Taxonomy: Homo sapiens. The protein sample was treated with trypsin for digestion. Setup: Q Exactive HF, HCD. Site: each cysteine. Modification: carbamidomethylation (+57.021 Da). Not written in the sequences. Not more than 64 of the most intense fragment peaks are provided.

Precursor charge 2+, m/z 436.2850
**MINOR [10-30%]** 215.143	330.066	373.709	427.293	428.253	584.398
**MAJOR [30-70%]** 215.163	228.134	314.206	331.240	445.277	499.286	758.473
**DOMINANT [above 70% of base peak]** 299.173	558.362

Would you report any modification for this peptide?
Yes - lactylation on K2.

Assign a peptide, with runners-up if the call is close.
LK(lac)LNALK
Est. probability: 90%

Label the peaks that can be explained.
int LN at 228.134; int LNA at 299.173; b2+ at 314.206; y3+ at 331.240; b3+ at 427.293; y4-NH3+ at 428.253; y4+ at 445.277; int K(lac)LNA at 499.286; y5+ at 558.362; y6+ at 758.473

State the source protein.
PR domain zinc finger protein 2 (PRDM2, Q13029), residues 1417 to 1423.

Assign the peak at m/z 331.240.
The peak at m/z 331.240 belongs to y3+, i.e. the last 3 residues (ALK), charge 1+.

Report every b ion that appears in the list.
b2 and b3.

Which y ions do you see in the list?
y3, y4, y5 and y6.